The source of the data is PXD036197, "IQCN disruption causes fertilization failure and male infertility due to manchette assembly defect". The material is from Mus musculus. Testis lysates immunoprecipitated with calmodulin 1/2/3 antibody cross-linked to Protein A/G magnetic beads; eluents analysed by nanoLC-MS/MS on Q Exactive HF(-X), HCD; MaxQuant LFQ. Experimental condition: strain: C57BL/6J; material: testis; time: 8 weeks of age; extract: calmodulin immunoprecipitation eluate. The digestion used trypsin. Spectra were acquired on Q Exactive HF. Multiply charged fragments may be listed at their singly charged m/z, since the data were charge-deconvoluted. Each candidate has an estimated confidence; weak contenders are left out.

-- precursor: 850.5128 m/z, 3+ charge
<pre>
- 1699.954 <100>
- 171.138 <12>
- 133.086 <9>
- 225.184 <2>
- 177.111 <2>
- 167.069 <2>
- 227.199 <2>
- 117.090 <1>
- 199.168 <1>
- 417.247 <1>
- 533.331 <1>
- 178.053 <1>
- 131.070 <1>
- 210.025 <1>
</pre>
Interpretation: LLWFLVFLQPVITELHLRRR
Confidence in the match: 60%
Not ruled out: something else (40%)
Precursor neutral mass: 2548.517 Da
Marked peaks:
* 1699.954 = b14